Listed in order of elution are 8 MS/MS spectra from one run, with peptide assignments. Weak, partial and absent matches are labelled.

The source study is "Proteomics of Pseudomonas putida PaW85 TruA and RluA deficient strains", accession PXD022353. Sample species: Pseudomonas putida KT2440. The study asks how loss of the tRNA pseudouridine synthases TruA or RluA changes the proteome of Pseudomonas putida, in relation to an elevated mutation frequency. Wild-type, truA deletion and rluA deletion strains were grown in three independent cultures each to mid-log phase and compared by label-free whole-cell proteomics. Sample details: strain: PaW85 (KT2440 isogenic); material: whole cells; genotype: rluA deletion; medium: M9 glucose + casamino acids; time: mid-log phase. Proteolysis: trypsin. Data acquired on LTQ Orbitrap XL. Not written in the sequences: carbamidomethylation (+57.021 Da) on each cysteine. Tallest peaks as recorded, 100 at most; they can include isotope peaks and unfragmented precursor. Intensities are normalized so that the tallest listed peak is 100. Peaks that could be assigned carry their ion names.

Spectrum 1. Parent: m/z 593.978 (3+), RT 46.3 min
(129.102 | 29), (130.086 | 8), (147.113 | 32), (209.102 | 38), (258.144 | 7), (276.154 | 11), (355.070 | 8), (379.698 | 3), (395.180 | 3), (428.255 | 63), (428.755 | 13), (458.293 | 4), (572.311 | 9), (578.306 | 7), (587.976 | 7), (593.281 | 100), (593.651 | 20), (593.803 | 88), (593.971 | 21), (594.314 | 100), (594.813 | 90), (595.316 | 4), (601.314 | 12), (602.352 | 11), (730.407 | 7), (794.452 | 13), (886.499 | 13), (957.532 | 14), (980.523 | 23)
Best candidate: unassigned

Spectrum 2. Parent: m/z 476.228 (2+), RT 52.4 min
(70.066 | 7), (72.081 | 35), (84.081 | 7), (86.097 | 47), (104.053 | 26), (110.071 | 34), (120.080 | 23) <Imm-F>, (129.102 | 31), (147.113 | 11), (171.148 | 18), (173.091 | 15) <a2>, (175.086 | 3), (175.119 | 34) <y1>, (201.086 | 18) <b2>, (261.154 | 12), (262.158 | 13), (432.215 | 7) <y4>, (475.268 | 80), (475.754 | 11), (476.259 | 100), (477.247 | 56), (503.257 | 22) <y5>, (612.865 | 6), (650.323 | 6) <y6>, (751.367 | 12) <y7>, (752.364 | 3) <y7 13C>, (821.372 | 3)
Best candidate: AETFAAADR (highly likely, 95%)
Chemical formula: C40H62N12O15; Explained intensity: 22%; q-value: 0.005; Species: Pseudomonas putida

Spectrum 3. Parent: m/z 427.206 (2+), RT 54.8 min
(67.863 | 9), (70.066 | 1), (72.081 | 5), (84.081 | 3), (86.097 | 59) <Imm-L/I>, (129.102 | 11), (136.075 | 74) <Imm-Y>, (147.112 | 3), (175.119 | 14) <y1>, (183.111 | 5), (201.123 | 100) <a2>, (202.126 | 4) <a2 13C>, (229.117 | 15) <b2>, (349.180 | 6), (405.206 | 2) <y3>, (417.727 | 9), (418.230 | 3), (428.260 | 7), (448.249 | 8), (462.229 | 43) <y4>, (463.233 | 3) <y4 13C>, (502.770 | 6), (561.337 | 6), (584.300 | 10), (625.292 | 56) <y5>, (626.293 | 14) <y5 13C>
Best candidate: DLYGTER (more likely than not, 80%) / something unlisted (less likely, 20%)

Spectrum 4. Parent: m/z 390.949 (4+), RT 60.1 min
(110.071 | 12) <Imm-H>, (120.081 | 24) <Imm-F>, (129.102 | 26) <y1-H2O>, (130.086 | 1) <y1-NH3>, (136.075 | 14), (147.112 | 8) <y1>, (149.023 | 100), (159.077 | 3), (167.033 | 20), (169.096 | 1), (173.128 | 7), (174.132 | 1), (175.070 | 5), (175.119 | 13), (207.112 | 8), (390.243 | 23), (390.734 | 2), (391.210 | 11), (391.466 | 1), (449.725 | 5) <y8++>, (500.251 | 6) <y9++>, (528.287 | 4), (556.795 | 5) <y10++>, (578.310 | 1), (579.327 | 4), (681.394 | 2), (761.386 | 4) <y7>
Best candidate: VDSFLTHSAEGNRK (highly likely, 90%)
Chemical formula: C66H105N21O23; Explained intensity: 29%; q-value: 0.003; Species: Pseudomonas putida

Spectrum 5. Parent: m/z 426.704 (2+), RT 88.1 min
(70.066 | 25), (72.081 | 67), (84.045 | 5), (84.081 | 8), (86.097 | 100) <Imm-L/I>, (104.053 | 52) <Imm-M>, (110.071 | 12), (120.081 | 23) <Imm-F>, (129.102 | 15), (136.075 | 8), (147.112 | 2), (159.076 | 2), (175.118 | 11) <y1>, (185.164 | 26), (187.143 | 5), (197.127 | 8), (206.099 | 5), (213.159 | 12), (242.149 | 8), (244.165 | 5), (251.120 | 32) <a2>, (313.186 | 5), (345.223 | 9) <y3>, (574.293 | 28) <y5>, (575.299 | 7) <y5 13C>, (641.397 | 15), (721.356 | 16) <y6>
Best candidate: MFNDLGR (more likely than not, 70%) / something unlisted (less likely, 30%)

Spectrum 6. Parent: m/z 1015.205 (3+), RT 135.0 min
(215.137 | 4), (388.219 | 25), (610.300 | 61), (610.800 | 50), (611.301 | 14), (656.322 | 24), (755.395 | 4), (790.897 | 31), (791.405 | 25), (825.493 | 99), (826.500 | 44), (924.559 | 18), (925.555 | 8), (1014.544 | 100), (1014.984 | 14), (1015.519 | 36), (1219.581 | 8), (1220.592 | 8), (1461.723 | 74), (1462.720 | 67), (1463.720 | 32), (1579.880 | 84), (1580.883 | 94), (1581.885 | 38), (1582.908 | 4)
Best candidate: none found

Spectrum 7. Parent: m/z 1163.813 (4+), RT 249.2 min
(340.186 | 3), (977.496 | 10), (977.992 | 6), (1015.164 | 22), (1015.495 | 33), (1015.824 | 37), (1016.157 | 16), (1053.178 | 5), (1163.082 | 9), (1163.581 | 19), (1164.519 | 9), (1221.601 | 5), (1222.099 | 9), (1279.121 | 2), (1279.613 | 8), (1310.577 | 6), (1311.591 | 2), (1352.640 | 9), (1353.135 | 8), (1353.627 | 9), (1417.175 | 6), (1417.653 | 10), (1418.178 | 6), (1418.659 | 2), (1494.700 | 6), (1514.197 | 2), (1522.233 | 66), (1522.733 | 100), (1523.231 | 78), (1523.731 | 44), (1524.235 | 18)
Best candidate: no confident match

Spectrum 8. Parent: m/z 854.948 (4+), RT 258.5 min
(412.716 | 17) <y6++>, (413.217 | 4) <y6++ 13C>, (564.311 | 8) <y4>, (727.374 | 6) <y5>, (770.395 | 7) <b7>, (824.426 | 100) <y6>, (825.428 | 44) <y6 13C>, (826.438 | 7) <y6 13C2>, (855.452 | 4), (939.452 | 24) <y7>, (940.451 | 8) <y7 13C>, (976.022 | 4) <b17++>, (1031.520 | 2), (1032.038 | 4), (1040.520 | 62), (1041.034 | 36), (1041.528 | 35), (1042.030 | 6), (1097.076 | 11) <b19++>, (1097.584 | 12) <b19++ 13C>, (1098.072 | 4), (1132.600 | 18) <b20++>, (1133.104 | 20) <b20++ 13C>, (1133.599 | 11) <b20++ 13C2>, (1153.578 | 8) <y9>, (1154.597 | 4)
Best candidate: ELGIKNDPQLELAMRLEEIALTDPYFIER (more likely than not, 80%) / ELGIKDDPQLQLAMRLEEIALTDPYFIER (less likely, 10%)
The evidence is split between these peptides.